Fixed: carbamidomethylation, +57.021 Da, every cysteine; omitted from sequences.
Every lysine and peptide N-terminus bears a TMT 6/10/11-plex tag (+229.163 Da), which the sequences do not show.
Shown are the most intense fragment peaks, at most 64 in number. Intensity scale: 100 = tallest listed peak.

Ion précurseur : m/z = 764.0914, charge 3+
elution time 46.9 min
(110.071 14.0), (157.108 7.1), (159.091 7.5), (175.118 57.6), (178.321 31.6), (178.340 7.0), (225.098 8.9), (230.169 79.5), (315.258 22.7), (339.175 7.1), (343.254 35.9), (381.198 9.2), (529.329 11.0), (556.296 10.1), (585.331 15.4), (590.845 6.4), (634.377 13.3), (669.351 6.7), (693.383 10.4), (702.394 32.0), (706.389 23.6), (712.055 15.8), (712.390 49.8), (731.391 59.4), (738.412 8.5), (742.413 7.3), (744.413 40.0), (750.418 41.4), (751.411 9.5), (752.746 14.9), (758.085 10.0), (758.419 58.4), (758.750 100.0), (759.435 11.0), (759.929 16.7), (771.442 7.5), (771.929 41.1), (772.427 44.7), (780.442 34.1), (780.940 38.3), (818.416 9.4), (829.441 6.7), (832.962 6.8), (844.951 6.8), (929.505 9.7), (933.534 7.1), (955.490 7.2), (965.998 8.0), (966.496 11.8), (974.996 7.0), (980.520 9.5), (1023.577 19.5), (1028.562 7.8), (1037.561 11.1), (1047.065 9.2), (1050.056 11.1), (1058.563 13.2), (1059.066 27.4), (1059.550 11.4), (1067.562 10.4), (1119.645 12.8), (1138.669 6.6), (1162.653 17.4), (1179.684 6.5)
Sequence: LWSN[Deamidated]SHRPELVRPALER
ID confidence: high, 99%
Lower-ranked matches: none
Chemical formula: C99[13C]4H165N30[15N]O28 | Mass error: -0.9 ppm | Intensity explained: 62% | Backbone bonds with an ion: 9 of 16 | Observed mass: 2289.252 Da | Stretches of unproven order: S3-N4, P8-E9, L10-R12, P13-E16
Peak labels:
175.118: y1
585.331: y5
1179.684: y10
780.442: y13 2+
343.254: b1
529.329: b2
731.391: b4
818.416: b5
955.490: b6
556.296: b7 2+
669.351: b9 2+
1058.563: b16 2+
157.108: y1-H2O
1162.653: y10-NH3
771.442: y13-H2O 2+
771.929: y13-NH3 2+
829.441: y14-NH3 2+
965.998: y16-NH3 2+
844.951: b12-NH3 2+
1050.056: b16-NH3 2+
315.258: a1
758.085: prec-H2O 3+
758.419: prec-NH3 3+
381.198: SHR internal
110.071: imm H
159.091: imm W
230.169: whole tag
758.750: prec-NH3 3+ M+1
772.427: y13-NH3 2+ M+1
780.940: y13 2+ M+1
966.496: y16-NH3 2+ M+1
1059.066: b16 2+ M+1

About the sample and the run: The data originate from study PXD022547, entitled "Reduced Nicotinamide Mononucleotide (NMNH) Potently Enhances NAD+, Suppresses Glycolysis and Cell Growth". Sample species: Homo sapiens. Experimental condition: material: cultured cells. Protease used: trypsin. Mass spectrometer: Orbitrap Fusion Lumos. Fragmentation method: HCD.